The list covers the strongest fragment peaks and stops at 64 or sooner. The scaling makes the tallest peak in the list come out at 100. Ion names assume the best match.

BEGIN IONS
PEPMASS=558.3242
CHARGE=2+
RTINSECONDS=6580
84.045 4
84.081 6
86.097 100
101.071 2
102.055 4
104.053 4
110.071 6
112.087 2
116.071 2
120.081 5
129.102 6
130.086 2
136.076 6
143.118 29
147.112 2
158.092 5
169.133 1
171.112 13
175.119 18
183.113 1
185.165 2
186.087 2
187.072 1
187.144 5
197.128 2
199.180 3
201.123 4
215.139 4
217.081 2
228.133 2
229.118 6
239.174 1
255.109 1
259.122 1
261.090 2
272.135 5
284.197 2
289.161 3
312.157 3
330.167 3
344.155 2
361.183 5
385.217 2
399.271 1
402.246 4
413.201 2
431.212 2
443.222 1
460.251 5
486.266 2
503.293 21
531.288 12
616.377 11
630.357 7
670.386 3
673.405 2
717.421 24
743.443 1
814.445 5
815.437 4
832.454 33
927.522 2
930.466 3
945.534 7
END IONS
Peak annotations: 86.097 -> imm. L/I | 832.454 -> y7 | 143.118 -> a2 | 717.421 -> y6 | 503.293 -> y4 | 175.119 -> y1 | 171.112 -> b2 | 616.377 -> y5 | 945.534 -> y8 | 229.118 -> int. ID | 814.445 -> y7-H2O | 187.144 -> int. TI-CO | 158.092 -> y1-NH3 | 272.135 -> y2-NH3 | 215.139 -> int. TI | 201.123 -> int. ID-CO | 402.246 -> y3 | 312.157 -> int. IDT-H2O | 289.161 -> y2 | 330.167 -> int. IDT | 284.197 -> b3 | 486.266 -> y4-NH3 | 228.133 -> int. LN | 217.081 -> int. DT | 197.128 -> int. TI-H2O | 112.087 -> imm. R-NH3 | 385.217 -> y3-NH3 | 431.212 -> int. DTIT | 927.522 -> y8-H2O
Shortlist: {"GLIDTITLNR": "99%"}
Molecular formula: C48H86N14O16; Calculated mass: 1114.6346 Da; Error: -0.7 ppm; Bonds covered: 8 of 9; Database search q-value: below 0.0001; Observed mass: 1114.634 Da; Stretches of unproven order: G1-L2

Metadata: Organism(s): Schistosoma mansoni. The peptides result from digestion with trypsin.